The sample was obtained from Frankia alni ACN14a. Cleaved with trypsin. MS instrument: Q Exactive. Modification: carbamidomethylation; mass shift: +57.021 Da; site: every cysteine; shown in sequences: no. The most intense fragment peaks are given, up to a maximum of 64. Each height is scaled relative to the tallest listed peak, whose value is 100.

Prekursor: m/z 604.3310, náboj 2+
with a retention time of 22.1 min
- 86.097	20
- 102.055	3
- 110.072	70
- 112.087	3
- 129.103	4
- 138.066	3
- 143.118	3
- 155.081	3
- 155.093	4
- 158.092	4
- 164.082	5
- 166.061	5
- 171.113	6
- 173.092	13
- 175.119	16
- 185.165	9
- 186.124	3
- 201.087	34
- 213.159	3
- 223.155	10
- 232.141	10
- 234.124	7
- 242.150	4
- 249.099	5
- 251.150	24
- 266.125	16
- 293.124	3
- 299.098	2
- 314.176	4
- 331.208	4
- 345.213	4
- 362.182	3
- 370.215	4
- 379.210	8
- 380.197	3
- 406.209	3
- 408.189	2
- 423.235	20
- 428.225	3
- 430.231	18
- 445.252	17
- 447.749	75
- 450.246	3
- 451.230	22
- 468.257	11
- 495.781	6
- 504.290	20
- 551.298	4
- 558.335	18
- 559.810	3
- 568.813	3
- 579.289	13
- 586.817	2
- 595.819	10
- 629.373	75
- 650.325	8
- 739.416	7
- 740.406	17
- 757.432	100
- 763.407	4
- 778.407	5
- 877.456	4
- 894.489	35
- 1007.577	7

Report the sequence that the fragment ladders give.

Precursor at m/z 604.3310 and 2+, hence neutral mass 1206.647 Da.

Here is the y series, read from the C-terminus and starting from water plus a proton (19.018):
y1 175.119: +156.101 = R
y2 232.141: +57.022 = G
y3 331.208: +99.067 = V
y4 445.252: +114.044 = N
y5 558.335: +113.083 = L/I
y6 629.373: +71.038 = A
y7 757.432: +128.059 = Q
y8 894.489: +137.057 = H
y9 1007.577: +113.088 = L/I
Going from the last y ion to the whole peptide (MH+): 200.08 = tentatively A + E, order unknown

b series, N-terminal end first, starting from the mass of a proton (1.007):
b2 201.087: +200.080 = tentatively A + E, order unknown
b4 451.230: +250.143 = tentatively H + L/I, order unknown
b5 579.289: +128.059 = Q
b6 650.325: +71.036 = A
b7 763.407: +113.082 = L/I
b8 877.456: +114.049 = N
(MH+ - H2O) less the final b ion: 312.19 = a mass that would fit R + R

The steps fix {200.080}LHQALNVGR, where a mass stands for residues that they leave open. Each L may be isoleucine.

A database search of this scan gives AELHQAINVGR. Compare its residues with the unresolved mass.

200.080 = AE (calculated 200.080)
The peptide's calculated mass is 1206.647 Da.

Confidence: 99%
Fragment assignments: 757.432 -> y7, 447.749 -> y8++, 629.373 -> y6, 110.072 -> H immonium, 894.489 -> y8, 201.087 -> b2, 251.150 -> LH internal, 451.230 -> b4, 504.290 -> y9++, 86.097 -> L/I immonium, 423.235 -> a4, 558.335 -> y5, 740.406 -> y7-NH3, 445.252 -> y4, 175.119 -> y1, 266.125 -> HQ internal, 579.289 -> b5, 173.092 -> a2, 595.819 -> prec-NH3++, 223.155 -> LH-CO internal, 232.141 -> y2, 379.210 -> LHQ internal, 650.325 -> b6, 1007.577 -> y9, 495.781 -> y9-NH3++, 331.208 -> y3, 877.456 -> b8, 551.298 -> a5, 158.092 -> y1-NH3, 763.407 -> b7, 559.810 -> y10-H2O++, 568.813 -> y10++, 428.225 -> y4-NH3, 450.246 -> LHQA internal, 112.087 -> R-NH3 immonium, 102.055 -> E immonium